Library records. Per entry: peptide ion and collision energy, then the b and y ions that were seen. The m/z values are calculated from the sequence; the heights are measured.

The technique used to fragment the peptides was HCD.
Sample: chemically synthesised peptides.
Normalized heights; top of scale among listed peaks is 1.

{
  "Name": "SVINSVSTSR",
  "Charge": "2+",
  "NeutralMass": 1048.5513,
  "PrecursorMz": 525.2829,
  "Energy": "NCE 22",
  "mz": [750.374, 863.458, 432.233, 187.108, 636.331, 450.231, 549.299, 300.192, 501.267, 414.235, 363.199, 175.119, 262.151, 600.335, 375.691, 481.767],
  "rel_int": [1.000, 0.940, 0.750, 0.560, 0.450, 0.410, 0.290, 0.220, 0.090, 0.080, 0.070, 0.050, 0.030, 0.030, 0.020, 0.020],
  "ann": ["y7+", "y8+", "y8++", "b2+", "y6+", "y4+", "y5+", "b3+", "b5+", "b4+", "y3+", "y1+", "y2+", "b6+", "y7++", "y9++"]
}

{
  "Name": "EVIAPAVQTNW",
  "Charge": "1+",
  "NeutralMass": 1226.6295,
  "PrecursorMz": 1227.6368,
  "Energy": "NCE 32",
  "mz": [815.405, 342.202, 229.118, 413.239, 548.246, 581.329, 680.398, 886.442, 319.140, 420.188, 510.292, 808.456, 647.315, 205.097, 909.504],
  "rel_int": [1.000, 0.650, 0.400, 0.380, 0.320, 0.290, 0.290, 0.290, 0.250, 0.180, 0.110, 0.110, 0.090, 0.070, 0.040],
  "ann": ["y7+", "b3+", "b2+", "b4+", "y4+", "b6+", "b7+", "y8+", "y2+", "y3+", "b5+", "b8+", "y5+", "y1+", "b9+"]
}

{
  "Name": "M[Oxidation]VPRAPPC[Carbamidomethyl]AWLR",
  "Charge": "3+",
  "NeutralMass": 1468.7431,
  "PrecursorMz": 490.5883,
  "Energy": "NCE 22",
  "mz": [612.327, 247.111, 545.319, 463.223, 286.155, 334.681, 450.231, 474.282, 571.302, 802.403, 705.350, 661.861, 288.203],
  "rel_int": [1.000, 0.120, 0.060, 0.050, 0.040, 0.040, 0.040, 0.040, 0.040, 0.040, 0.030, 0.020, 0.010],
  "ann": ["y10++", "b2+", "y4+", "b8++", "b5++", "b6++", "y7++", "y3+", "b5+", "y6+", "y5+", "y11++", "y2+"]
}

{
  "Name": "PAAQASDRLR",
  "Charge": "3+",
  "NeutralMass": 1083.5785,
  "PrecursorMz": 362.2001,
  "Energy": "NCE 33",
  "mz": [494.270, 458.752, 222.656, 175.119, 423.233, 169.097, 288.203, 444.304, 359.204, 717.400, 646.363, 240.134, 323.685, 280.169, 368.193, 559.331, 845.459],
  "rel_int": [1.000, 0.600, 0.310, 0.300, 0.170, 0.140, 0.110, 0.100, 0.090, 0.060, 0.040, 0.030, 0.030, 0.020, 0.020, 0.010, 0.010],
  "ann": ["y9++", "y8++", "y3++", "y1+", "y7++", "b2+", "y2+", "y3+", "y6++", "y6+", "y5+", "b3+", "y5++", "y4++", "b4+", "y4+", "y7+"]
}

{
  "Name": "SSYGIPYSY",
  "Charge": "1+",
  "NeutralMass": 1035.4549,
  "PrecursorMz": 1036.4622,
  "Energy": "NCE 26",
  "mz": [529.229, 395.156, 508.240, 269.113, 432.177, 642.313, 768.356, 855.388, 605.293, 862.398],
  "rel_int": [1.000, 0.180, 0.070, 0.040, 0.030, 0.020, 0.020, 0.020, 0.010, 0.010],
  "ann": ["y4+", "b4+", "b5+", "y2+", "y3+", "y5+", "b7+", "b8+", "b6+", "y7+"]
}

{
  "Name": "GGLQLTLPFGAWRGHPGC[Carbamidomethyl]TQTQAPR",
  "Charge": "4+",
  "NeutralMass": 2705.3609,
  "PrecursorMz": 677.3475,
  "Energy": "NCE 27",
  "mz": [675.327, 784.399, 1012.487, 558.267, 746.704, 713.022, 228.134, 356.193, 890.426, 469.277, 827.085, 963.961, 572.315, 1115.526, 175.119, 272.172, 471.267, 570.325, 801.421, 826.397, 861.916, 1069.029, 1119.553, 642.976, 700.374, 733.357, 961.452, 1018.473],
  "rel_int": [1.000, 0.380, 0.350, 0.310, 0.290, 0.220, 0.120, 0.110, 0.080, 0.070, 0.060, 0.060, 0.030, 0.030, 0.020, 0.020, 0.020, 0.020, 0.020, 0.020, 0.020, 0.020, 0.020, 0.010, 0.010, 0.010, 0.010, 0.010],
  "ann": ["y18+++", "y21+++", "y18++", "y10++", "y20+++", "y19+++", "b3+", "b4+", "y16++", "b5+", "y22+++", "y17++", "y5+", "y10+", "y1+", "y2+", "y4+", "b6+", "y7+", "y14++", "y15++", "y19++", "y20++", "y17+++", "y6+", "y13++", "y8+", "y9+"]
}

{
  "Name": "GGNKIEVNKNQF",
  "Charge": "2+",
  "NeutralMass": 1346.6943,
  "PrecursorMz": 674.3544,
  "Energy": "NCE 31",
  "mz": [470.272, 591.815, 878.437, 698.383, 991.521, 357.188, 599.315, 650.326, 749.394, 940.521, 527.786, 294.145, 812.426, 408.188, 300.161, 560.311, 1054.564, 229.093, 470.764, 617.333, 166.086, 645.844, 115.050],
  "rel_int": [1.000, 0.730, 0.660, 0.600, 0.560, 0.530, 0.510, 0.440, 0.330, 0.320, 0.280, 0.260, 0.260, 0.190, 0.180, 0.170, 0.170, 0.160, 0.140, 0.140, 0.090, 0.060, 0.040],
  "ann": ["b5+", "b11++", "y7+", "b7+", "y8+", "b4+", "b6+", "y5+", "y6+", "b9+", "b10++", "y2+", "b8+", "y3+", "b6++", "y9++", "b10+", "b3+", "b9++", "y10++", "y1+", "y11++", "b2+"]
}

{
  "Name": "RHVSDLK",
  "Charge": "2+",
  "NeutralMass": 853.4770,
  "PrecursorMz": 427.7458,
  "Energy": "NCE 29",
  "mz": [595.295, 260.197, 147.113, 708.379, 298.151, 462.256, 698.383, 281.166, 294.167, 393.236, 480.268],
  "rel_int": [1.000, 0.420, 0.280, 0.130, 0.100, 0.030, 0.030, 0.020, 0.020, 0.020, 0.020],
  "ann": ["b5+", "y2+", "y1+", "b6+", "b5++", "y4+", "y6+", "y5++", "b2+", "b3+", "b4+"]
}

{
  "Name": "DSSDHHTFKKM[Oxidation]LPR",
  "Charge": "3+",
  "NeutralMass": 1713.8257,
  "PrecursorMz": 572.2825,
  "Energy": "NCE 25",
  "mz": [756.891, 587.332, 655.861],
  "rel_int": [1.000, 0.500, 0.500],
  "ann": ["y12++", "y9++", "y10++"]
}